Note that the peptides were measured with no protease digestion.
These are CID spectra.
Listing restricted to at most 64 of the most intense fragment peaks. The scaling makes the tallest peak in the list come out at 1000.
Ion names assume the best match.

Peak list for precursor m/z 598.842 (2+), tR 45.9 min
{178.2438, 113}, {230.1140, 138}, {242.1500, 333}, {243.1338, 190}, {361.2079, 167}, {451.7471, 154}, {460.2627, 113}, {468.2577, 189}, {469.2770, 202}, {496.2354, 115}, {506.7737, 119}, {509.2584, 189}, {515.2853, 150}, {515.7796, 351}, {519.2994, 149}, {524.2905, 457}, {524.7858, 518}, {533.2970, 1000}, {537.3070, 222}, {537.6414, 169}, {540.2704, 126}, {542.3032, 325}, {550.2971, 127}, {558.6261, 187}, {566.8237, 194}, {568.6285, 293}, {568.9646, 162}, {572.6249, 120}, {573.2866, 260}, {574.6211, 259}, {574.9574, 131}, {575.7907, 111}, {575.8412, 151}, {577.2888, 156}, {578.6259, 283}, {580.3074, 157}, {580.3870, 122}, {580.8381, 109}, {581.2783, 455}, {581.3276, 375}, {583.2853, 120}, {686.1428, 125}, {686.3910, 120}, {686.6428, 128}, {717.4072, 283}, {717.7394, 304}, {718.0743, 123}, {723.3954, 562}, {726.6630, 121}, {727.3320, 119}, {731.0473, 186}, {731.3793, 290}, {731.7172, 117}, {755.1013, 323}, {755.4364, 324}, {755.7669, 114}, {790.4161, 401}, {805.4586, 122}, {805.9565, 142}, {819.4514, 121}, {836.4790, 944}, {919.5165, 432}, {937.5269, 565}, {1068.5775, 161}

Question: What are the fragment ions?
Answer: {"y3": 361.21, "y8": 1068.58, "b5": 723.40, "b6": 836.48, "b7": 937.53, "b8^2": 533.30, "y2-H2O": 242.15, "y2-NH3": 243.13, "b6-NH3": 819.45, "b7-H2O": 919.52, "b7-H2O^2": 460.26, "b8-H2O^2": 524.29, "b8-NH3^2": 524.79}

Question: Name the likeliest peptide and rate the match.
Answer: KRYFQLTQL
Probability: 99%
Lower-ranked matches: none found

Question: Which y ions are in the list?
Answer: y3 and y8.